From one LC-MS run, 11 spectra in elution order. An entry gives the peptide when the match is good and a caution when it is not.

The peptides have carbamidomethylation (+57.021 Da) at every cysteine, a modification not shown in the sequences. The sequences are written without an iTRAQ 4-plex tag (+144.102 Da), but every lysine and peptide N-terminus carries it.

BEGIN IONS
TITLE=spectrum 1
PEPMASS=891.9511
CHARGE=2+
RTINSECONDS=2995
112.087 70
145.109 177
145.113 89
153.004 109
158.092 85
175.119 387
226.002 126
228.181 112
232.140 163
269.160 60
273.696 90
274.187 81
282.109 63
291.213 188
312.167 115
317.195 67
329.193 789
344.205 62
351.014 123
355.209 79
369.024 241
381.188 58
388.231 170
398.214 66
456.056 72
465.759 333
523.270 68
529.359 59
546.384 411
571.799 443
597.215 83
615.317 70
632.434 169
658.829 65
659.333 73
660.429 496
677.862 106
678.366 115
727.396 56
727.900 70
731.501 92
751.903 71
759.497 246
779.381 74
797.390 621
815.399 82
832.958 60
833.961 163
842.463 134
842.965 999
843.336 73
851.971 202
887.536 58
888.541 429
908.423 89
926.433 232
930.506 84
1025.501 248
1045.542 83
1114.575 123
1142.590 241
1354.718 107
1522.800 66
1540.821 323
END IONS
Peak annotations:
175.12,y1 +R
329.19,y3 +PG
232.14,b1 +S
388.23,b3 +VG
660.43,b4 +K
759.50,b5 +V
888.54,b6 +E
158.09,y1-NH3
312.17,y3-NH3
398.21,y4-H3PO4
797.39,y8-H3PO4
926.43,y9-H3PO4
1025.50,y10-H3PO4
1354.72,y12-H3PO4
677.86,y12-H3PO4^2
727.40,b12-H3PO4^2
632.43,a4
731.50,a5
842.97,prec-H3PO4^2
112.09,imm. R-NH3
145.11,intact tag
678.37,y12-H3PO4^2+i
727.90,b12-H3PO4^2+i
Best candidate: SVGKVEPSSQS(ph)PGR
Certainty: fairly confident
Not ruled out: SVGKVEPS(ph)SQSPGR, doubtful

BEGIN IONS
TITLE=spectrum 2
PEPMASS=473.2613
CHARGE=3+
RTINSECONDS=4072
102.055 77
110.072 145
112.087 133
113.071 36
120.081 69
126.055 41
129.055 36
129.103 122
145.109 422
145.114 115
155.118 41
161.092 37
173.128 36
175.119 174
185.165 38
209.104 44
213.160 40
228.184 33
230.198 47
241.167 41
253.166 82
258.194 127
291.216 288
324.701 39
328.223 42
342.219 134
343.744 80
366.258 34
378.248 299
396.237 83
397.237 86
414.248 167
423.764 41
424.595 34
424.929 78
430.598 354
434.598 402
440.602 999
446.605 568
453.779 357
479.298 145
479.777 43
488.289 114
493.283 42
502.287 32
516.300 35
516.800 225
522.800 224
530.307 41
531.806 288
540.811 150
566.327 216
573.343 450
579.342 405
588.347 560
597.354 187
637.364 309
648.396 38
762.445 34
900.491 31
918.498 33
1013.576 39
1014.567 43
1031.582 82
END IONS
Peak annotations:
291.22,y1 +K
378.25,y2 +S
479.30,y3 +T
566.33,y4 +S
637.36,y5 +A
397.24,y6^2 +R
453.78,y7^2 +L
258.19,b1 +L
488.29,y8-H3PO4^2
531.81,y9-H3PO4^2
414.25,b3-H3PO4
342.22,b5-H3PO4^2
230.20,a1
440.60,prec-H3PO4^3
112.09,imm. R-NH3
145.11,intact tag
Best candidate: LSS(ph)LRASTSK
Certainty: fairly confident
Not ruled out: LS(ph)SLRASTSK, doubtful

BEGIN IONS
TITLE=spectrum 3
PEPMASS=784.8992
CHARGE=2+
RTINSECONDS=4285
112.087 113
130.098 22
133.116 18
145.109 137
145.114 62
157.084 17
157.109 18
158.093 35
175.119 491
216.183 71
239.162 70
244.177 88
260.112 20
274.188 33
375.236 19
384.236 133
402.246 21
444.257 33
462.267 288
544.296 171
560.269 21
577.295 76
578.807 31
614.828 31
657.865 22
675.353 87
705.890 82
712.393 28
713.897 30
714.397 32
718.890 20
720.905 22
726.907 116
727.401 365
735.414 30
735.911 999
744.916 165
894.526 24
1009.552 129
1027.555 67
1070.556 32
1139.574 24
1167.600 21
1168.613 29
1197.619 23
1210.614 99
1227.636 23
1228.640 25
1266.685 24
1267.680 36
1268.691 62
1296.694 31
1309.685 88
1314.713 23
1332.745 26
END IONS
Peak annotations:
175.12,y1 +R
274.19,y2 +V
375.24,y3 +T
462.27,y4 +S
577.30,y5 +D
544.30,y10^2
244.18,b1 +V
157.11,y1-H2O
158.09,y1-NH3
444.26,y4-H2O
560.27,y5-NH3
1070.56,y10-NH3
578.81,y11-H3PO4^2
1227.64,y12-H3PO4
384.24,b3-H3PO4
894.53,b8-H3PO4
1009.55,b9-H3PO4
1296.69,b12-H3PO4
216.18,a1
735.91,prec-H3PO4^2
112.09,imm. R-NH3
145.11,intact tag
1228.64,y12-H3PO4+i
Best candidate: VAS(ph)PSGLRDSTVR
Certainty: confident

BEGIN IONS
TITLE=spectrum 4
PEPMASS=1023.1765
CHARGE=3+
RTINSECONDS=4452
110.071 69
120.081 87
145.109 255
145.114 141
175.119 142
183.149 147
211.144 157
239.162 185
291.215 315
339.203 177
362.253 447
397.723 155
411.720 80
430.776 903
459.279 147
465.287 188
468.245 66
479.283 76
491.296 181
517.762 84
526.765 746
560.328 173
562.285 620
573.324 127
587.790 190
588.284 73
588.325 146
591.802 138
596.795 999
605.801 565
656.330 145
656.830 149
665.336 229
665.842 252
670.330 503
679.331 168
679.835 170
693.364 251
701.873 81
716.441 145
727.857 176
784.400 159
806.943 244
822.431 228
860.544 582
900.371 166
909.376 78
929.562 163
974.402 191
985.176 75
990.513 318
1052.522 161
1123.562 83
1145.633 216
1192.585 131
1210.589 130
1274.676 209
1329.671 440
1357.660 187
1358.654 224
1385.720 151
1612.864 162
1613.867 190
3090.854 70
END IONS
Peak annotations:
291.22,y1 +K
362.25,y2 +A
491.30,y3 +E
860.54,y5 +PK
430.78,y5^2
459.28,b3 +ASR
588.33,b4 +E
822.43,b6 +PH
411.72,b6^2
1052.52,b8 +TE
526.77,b8^2
1123.56,b9 +A
562.29,b9^2
1210.59,b10 +S
605.80,b10^2
1357.66,b11 +F
679.33,b11^2
727.86,b12^2 +P
784.40,b13^2 +L
929.56,y6-H3PO4
465.29,y6-H3PO4^2
1145.63,y8-H3PO4
573.32,y8-H3PO4^2
1274.68,y9-H3PO4
701.87,y10-H3PO4^2
1612.86,y12-H3PO4
806.94,y12-H3PO4^2
517.76,b8-H2O^2
1192.59,b10-H2O
596.80,b10-H2O^2
670.33,b11-H2O^2
560.33,a4
1329.67,a11
990.51,prec-H3PO4^3
183.15,internal PL-CO
211.14,internal PL
339.20,internal PLQ
468.25,internal PLQE
110.07,imm. H
120.08,imm. F
145.11,intact tag
679.84,b11^2+i
1358.65,b11+i
1613.87,y12-H3PO4+i
Best candidate: ASREPHTEASFPLQESES(ph)PKEAK
Certainty: confident

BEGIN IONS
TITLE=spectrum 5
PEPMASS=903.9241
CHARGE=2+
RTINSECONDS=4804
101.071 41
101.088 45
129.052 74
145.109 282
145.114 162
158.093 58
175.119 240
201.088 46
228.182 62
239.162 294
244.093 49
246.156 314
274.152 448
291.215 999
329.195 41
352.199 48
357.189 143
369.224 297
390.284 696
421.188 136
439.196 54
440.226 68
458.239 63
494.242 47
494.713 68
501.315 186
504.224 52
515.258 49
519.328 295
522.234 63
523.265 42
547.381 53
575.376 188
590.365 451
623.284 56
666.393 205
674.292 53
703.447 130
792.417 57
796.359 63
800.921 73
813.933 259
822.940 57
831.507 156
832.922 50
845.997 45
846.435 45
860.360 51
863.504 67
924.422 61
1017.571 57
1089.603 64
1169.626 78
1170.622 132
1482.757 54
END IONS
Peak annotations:
291.22,y1 +K
390.28,y2 +V
519.33,y3 +E
590.37,y4 +A
703.45,y5 +I
831.51,y6 +Q
1017.57,y8 +AD
274.15,b1 +E
421.19,b2 +M(ox)
522.23,b3 +T
623.28,b4 +T
501.32,y3-H2O
357.19,b2-CH4SO
458.24,b3-CH4SO
504.22,b3-H2O
246.16,a1
494.24,a3
201.09,internal AE
244.09,internal DQ
101.07,imm. Q
145.11,intact tag
Best candidate: EM(ox)TTS(ph)ADQIAEVK
Certainty: fairly confident

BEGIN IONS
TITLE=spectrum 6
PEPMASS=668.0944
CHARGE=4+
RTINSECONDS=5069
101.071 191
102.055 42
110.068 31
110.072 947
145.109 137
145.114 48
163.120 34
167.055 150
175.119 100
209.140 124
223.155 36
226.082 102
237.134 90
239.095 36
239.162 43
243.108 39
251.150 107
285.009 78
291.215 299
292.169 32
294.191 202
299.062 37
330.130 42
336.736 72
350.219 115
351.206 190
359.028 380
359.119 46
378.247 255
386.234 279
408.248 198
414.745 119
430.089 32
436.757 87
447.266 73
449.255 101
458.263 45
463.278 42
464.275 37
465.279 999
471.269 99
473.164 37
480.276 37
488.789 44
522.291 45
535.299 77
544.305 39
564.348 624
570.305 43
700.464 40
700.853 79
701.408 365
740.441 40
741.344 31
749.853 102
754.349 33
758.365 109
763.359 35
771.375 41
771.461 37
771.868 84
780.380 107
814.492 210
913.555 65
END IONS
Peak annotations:
291.22,y1 +K
378.25,y2 +S
465.28,y3 +S
564.35,y4 +V
701.41,y5 +H
351.21,y5^2
814.49,y6 +L
913.56,y7 +V
447.27,y3-H2O
294.19,b3-H3PO4^2
700.46,b4-H3PO4
408.25,b5-H3PO4^2
436.76,b6-H3PO4^2
480.28,b7-H3PO4^2
544.31,b8-H3PO4^2
780.38,b12-H3PO4^2
209.14,internal HV-CO
223.16,internal LH-CO
237.13,internal HV
243.11,internal QN
251.15,internal LH
330.13,internal DDV
350.22,internal VLH
359.12,internal QDD
473.16,internal NQDD
101.07,imm. Q
110.07,imm. H
145.11,intact tag
Best candidate: KTS(ph)LDGSQNQDDVVLHVSSK
Certainty: leaning
Not ruled out: KT(ph)SLDGSQNQDDVVLHVSSK, doubtful

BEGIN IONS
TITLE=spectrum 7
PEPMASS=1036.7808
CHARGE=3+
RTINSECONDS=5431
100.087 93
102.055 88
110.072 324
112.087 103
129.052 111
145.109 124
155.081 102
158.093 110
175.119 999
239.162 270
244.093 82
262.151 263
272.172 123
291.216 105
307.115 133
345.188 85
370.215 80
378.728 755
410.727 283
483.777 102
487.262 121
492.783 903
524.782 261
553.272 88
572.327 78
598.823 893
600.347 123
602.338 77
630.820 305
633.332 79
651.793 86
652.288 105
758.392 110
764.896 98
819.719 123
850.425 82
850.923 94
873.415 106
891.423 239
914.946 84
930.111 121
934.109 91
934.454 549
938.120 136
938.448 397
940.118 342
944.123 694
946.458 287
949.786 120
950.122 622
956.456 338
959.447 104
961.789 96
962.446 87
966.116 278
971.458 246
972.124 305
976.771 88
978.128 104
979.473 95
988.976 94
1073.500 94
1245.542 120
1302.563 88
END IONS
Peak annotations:
175.12,y1 +R
410.73,y7^2
524.78,y9^2 +LD
630.82,y11^2 +PD
602.34,b4
345.19,b5^2 +S
158.09,y1-NH3
487.26,y5-CH4SO
600.35,y6-CH4SO
378.73,y7-CH4SO^2
492.78,y9-CH4SO^2
598.82,y11-CH4SO^2
758.39,b6-H3PO4
873.42,b7-H3PO4
1245.54,b10-H3PO4
1302.56,b11-H3PO4
651.79,b11-H3PO4^2
102.06,imm. E
112.09,imm. R-NH3
145.11,intact tag
Best candidate: TEARSS(ph)DEENGPPSS(ph)PDLDRIAASM(ox)R
Certainty: leaning
Not ruled out: TEARSS(ph)DEENGPPS(ph)SPDLDRIAASM(ox)R, doubtful; TEARS(ph)SDEENGPPSS(ph)PDLDRIAASM(ox)R, doubtful

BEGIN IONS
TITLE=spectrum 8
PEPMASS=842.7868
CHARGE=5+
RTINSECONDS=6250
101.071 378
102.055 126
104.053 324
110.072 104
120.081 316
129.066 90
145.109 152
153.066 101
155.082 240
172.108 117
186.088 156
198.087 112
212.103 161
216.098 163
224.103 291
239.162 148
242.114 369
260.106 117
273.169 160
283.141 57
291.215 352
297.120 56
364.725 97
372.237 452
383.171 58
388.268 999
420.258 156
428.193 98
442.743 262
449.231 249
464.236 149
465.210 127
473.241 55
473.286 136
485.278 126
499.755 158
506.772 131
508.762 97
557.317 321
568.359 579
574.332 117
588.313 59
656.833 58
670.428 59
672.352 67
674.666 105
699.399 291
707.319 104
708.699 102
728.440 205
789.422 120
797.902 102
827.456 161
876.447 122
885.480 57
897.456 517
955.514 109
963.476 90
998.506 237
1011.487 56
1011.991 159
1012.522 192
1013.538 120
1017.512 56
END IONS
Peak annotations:
291.22,y1 +K
420.26,y2 +E
557.32,y3 +H
897.46,y6 +PQD
449.23,y6^2
998.51,y7 +T
499.76,y7^2
656.83,y10^2 +SQV
797.90,y13^2 +PGQ
707.32,y18^3
273.17,b1 +Q
372.24,b2 +V
568.36,b4 +PV
699.40,b5 +M
827.46,b6 +Q
955.51,b8 +GA
1011.49,y18-H3PO4^2
129.07,internal GA
155.08,internal PG
186.09,internal QG
198.09,internal SQ-H2O
212.10,internal PGG
216.10,internal SQ
260.11,internal MQ
283.14,internal QPG
101.07,imm. Q
102.06,imm. E
104.05,imm. M
110.07,imm. H
120.08,imm. F
145.11,intact tag
Best candidate: QVPVMQGAGM(ox)QGASMQGGSQPGGFS(ph)PGQSQVTPQDHEK
Certainty: leaning
Not ruled out: QVPVMQGAGM(ox)QGAS(ph)MQGGSQPGGFSPGQSQVTPQDHEK, doubtful; QVPVMQGAGM(ox)QGASMQGGS(ph)QPGGFSPGQSQVTPQDHEK, doubtful; QVPVMQGAGMQGAS(ph)M(ox)QGGSQPGGFSPGQSQVTPQDHEK, doubtful

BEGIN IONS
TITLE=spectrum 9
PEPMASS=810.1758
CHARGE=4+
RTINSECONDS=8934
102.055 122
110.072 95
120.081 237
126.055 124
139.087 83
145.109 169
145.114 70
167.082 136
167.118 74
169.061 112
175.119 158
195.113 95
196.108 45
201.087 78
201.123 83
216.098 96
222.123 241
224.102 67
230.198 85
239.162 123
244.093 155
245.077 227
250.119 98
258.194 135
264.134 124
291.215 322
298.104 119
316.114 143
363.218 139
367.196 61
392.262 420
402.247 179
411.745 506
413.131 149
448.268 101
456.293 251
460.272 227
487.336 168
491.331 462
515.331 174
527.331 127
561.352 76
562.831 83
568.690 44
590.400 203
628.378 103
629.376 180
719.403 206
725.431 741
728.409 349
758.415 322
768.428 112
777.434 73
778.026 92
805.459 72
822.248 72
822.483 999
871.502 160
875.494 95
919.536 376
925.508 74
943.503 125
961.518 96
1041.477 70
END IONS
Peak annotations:
175.12,y1 +R
456.29,y4 +PLA
527.33,y5 +A
628.38,y6 +T
725.43,y7 +P
363.22,y7^2
822.48,y8 +P
411.75,y8^2
919.54,y9 +P
460.27,y9^2
258.19,b1 +L
402.25,b3 +SG
515.33,b4 +I
629.38,b5 +N
758.42,b6 +E
871.50,b7 +I
562.83,b9^2 +PR
728.41,b12^2 +PFS
805.46,y8-NH3
719.40,b12-H2O^2
768.43,b13-NH3^2
230.20,a1
487.34,a4
167.12,internal PP-CO
195.11,internal PP
201.12,internal VT
216.10,internal NT
244.09,internal NE
367.20,internal PPTA
102.06,imm. E
120.08,imm. F
145.11,intact tag
Best candidate: LSGINEIPRPFSPPVTSNTS(ph)PPPTAPLAR
Certainty: leaning
Not ruled out: LSGINEIPRPFS(ph)PPVTSNTSPPPTAPLAR, doubtful; LSGINEIPRPFSPPVTS(ph)NTSPPPTAPLAR, doubtful; LSGINEIPRPFSPPVTSNT(ph)SPPPTAPLAR, doubtful

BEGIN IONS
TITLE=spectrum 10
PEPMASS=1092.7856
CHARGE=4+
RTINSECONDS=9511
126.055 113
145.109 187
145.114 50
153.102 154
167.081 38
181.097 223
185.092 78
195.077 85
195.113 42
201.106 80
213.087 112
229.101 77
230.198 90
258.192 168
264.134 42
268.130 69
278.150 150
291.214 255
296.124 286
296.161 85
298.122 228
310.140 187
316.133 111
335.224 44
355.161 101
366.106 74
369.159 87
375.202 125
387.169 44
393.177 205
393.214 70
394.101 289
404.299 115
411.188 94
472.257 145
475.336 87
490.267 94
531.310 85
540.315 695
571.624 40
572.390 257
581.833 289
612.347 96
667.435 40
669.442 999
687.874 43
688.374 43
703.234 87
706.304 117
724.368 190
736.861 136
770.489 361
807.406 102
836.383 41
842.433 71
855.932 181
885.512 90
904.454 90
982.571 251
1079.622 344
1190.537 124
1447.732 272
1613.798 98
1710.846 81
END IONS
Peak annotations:
291.21,y1 +K
404.30,y2 +L
475.34,y3 +A
572.39,y4 +P
669.44,y5 +P
335.22,y5^2
770.49,y6 +T
885.51,y7 +D
982.57,y8 +P
1079.62,y9 +P
540.32,y9^2
736.86,y12^2 +PDT(ph)
258.19,b1 +I
612.35,b4 +PQE
1447.73,b12
724.37,b12^2
531.31,y9-H2O^2
581.83,y10-H3PO4^2
687.87,y12-H3PO4^2
1613.80,b14-H3PO4
807.41,b14-H3PO4^2
1710.85,b15-H3PO4
855.93,b15-H3PO4^2
904.45,b16-H3PO4^2
230.20,a1
167.08,internal PS-H2O
185.09,internal PS
195.11,internal PP
201.11,internal PM-CO
213.09,internal DP
229.10,internal PM
278.15,internal PPT-H2O
296.16,internal PPT
298.12,internal PMS-H2O
310.14,internal PPD
316.13,internal PMS
355.16,internal PQE
387.17,internal PMSA
393.21,internal PPPT
394.10,internal PDT(ph)
411.19,internal PSPE
490.27,internal PPPPT
703.23,internal PDT(ph)PPD
145.11,intact tag
688.37,y12-H3PO4^2+i
Best candidate: IPQEPRPSPEGDPS(ph)PPPPPTPMSALVPDT(ph)PPDTPPALK
Certainty: fairly confident

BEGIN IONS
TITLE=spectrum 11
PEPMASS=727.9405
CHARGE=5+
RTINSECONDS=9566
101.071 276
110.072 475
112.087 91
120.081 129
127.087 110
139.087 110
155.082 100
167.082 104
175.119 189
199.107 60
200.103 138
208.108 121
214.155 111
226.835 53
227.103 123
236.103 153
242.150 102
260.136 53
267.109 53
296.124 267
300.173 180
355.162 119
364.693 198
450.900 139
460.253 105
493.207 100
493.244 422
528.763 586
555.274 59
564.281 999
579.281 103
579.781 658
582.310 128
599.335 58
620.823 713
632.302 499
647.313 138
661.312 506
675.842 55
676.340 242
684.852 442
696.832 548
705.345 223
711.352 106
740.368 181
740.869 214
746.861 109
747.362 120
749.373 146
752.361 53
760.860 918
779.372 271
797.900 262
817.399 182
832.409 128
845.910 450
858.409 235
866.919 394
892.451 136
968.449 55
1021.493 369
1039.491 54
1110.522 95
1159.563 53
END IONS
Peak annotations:
175.12,y1 +R
599.34,y6
300.17,y6^2
364.69,y7^2 +E
493.24,y10^2 +GAE
528.76,y11^2 +A
564.28,y12^2 +A
620.82,y13^2 +L
684.85,y14^2 +Q
749.37,y15^2 +E
797.90,y16^2 +P
260.14,b1 +D
460.25,b3 +SL
632.30,b5 +GD
779.37,b6 +F
892.45,b7 +I
1021.49,b8 +E
579.78,b9^2 +H
661.31,b10^2 +Y
696.83,b11^2 +A
760.86,b12^2 +Q
817.40,b13^2 +L
845.91,b14^2 +G
582.31,y6-NH3
711.35,y7-NH3
968.45,y10-NH3
1039.49,y11-NH3
1110.52,y12-NH3
555.27,y12-H2O^2
675.84,y14-H2O^2
676.34,y14-NH3^2
740.37,y15-H2O^2
832.41,y17-H3PO4^2
127.09,internal GP-CO
155.08,internal GP
199.11,internal PE-CO
200.10,internal AQ
214.16,internal QL-CO
227.10,internal PE
242.15,internal QL
267.11,internal EH
355.16,internal PEQ
101.07,imm. Q
110.07,imm. H
112.09,imm. R-NH3
120.08,imm. F
740.87,y15-H2O^2+i
Best candidate: DSLGDFIEHYAQLGPSS(ph)PEQLAAGAEEGGGPRR
Certainty: fairly confident

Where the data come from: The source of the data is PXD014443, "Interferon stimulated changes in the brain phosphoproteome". The biological source of the sample is Mus musculus. Experimental condition: material: primary astrocytes; extract: singly phosphorylated peptides; fraction: 2. Proteins were proteolysed with trypsin. Source instrument: Q Exactive.